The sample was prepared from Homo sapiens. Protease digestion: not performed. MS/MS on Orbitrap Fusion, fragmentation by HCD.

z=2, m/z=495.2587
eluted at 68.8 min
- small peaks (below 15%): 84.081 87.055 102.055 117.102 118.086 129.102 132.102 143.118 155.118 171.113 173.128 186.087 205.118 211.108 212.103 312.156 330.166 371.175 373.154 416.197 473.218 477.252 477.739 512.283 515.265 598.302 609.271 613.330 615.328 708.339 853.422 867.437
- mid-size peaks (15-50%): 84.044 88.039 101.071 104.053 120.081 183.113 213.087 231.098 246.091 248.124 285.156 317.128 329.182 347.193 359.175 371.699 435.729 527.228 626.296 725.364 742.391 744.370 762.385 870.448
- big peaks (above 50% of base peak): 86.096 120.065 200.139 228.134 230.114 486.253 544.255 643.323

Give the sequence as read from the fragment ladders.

The precursor at m/z 495.2587, charge 2+, has a neutral mass of 988.503 Da.

Series: y; read from: C-terminus; start: water plus a proton (19.018):
y1 120.065: +101.047 = T
y2 248.124: +128.059 = Q
y3 347.193: +99.069 = V
y(n) 762.385: +415.192 = residues not identified by this step
Mass difference, last y ion to MH+: 227.13 = a gap that may be A + R, or L/I + N, or Q + V (this step gives no order)

The b series is read from the N-terminus and starts from a proton (1.007):
b2 228.134: +227.127 = a gap that may be A + R, or L/I + N, or Q + V (this step gives no order)
b3 359.175: +131.041 = M
b4 473.218: +114.043 = N
b5 544.255: +71.037 = A
b6 643.323: +99.068 = V
b7 742.391: +99.068 = V
b8 870.448: +128.057 = Q
Beyond the last b ion, up to the whole peptide (MH+, less water): 101.05 = T

Sequence with mass gaps: (227.127 Da)MNAVVQT.

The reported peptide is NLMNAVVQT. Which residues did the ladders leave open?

NL accounts for the 227.127 gap (calc. 227.127).
Peptide mass: 988.501 Da (calculated).

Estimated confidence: secure, 99%
Peak labels: 120.065 (y1) | 248.124 (y2) | 347.193 (y3) | 762.385 (y7) | 228.134 (b2) | 359.175 (b3) | 473.218 (b4) | 544.255 (b5) | 643.323 (b6) | 742.391 (b7) | 870.448 (b8) | 102.055 (y1-18) | 230.114 (y2-18) | 231.098 (y2-17) | 329.182 (y3-18) | 330.166 (y3-17) | 613.330 (y6-18) | 744.370 (y7-18) | 211.108 (b2-17) | 527.228 (b5-17) | 626.296 (b6-17) | 725.364 (b7-17) | 853.422 (b8-17) | 87.055 (a1) | 200.139 (a2) | 615.328 (a6) | 486.253 (precursor-18^2) | 143.118 (int AV-28) | 171.113 (int AV) | 186.087 (int NA) | 246.091 (int MN) | 285.156 (int NAV) | 317.128 (int MNA) | 416.197 (int MNAV) | 84.044 (Q-17 immonium) | 86.096 (L/I immonium) | 101.071 (Q immonium) | 104.053 (M immonium)